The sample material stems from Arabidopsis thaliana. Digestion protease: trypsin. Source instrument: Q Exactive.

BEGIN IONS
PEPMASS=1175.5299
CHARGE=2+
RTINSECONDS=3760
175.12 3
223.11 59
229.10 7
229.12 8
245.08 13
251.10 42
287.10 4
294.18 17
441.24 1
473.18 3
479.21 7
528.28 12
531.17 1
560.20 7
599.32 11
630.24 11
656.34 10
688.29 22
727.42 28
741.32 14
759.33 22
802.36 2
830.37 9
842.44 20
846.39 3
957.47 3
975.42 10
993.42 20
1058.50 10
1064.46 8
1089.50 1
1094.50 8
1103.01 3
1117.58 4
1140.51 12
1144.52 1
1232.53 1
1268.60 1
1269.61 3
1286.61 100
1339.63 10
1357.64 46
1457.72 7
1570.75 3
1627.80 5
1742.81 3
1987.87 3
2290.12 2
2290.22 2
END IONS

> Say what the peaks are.
294.18	y2 +FK
441.24	y3 +F
528.28	y4 +S
599.32	y5 +A
727.42	y6 +K
842.44	y7 +D
957.47	y8 +D
1058.50	y9 +T
1286.61	y11 +PM
1357.64	y12 +A
1570.75	y14 +NV
1627.80	y15 +G
1742.81	y16 +D
251.10	b2 +SY
479.21	b4 +ID
993.42	b9
1064.46	b10 +A
1268.60	y11-H2O
1339.63	y12-H2O
975.42	b9-H2O
223.11	a2
229.10	int. PM
229.12	int. ID
245.08	int. DE
287.10	int. DGN
473.18	int. IDED
560.20	int. PMTDD
688.29	int. PMTDDK

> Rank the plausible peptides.
SYIDEDGNVAPMTDDKASFFK
Estimated probability: 99%

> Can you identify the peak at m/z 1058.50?
The peak at m/z 1058.50 is y9: the last 9 residues (TDDKASFFK), charge 1+.